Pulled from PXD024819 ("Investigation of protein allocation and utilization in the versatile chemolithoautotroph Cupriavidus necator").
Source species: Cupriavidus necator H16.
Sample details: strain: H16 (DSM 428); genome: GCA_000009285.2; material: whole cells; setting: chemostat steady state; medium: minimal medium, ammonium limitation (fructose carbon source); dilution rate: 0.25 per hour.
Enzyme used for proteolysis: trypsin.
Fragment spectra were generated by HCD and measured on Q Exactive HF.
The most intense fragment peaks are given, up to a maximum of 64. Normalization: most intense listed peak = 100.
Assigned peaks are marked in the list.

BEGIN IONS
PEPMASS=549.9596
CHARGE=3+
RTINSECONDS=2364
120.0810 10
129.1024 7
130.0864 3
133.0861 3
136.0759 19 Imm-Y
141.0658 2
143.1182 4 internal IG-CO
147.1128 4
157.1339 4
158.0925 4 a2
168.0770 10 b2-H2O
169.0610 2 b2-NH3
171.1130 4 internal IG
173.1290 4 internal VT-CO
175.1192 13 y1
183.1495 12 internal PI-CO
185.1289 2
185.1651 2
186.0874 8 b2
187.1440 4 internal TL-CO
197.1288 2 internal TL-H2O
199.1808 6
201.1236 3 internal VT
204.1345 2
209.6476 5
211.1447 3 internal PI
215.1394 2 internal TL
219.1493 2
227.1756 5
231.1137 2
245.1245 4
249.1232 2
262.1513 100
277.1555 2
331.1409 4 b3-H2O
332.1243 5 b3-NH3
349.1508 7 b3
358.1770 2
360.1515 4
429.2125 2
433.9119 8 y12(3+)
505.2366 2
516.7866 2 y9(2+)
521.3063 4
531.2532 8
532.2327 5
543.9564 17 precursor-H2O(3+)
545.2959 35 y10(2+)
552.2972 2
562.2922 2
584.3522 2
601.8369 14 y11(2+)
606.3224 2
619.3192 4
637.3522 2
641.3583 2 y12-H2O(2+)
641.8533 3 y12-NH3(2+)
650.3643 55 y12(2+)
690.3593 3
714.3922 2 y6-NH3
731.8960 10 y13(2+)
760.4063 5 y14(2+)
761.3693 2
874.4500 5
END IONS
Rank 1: QGYPIGAMVTLRGER
Confidence in the match: 0.99
Chemical formula: C71H118N22O21S
Theoretical neutral mass: 1646.8563 Da
Precursor mass error: +0.4 ppm
Share of listed intensity explained: 54%
Bond coverage: 7 of 14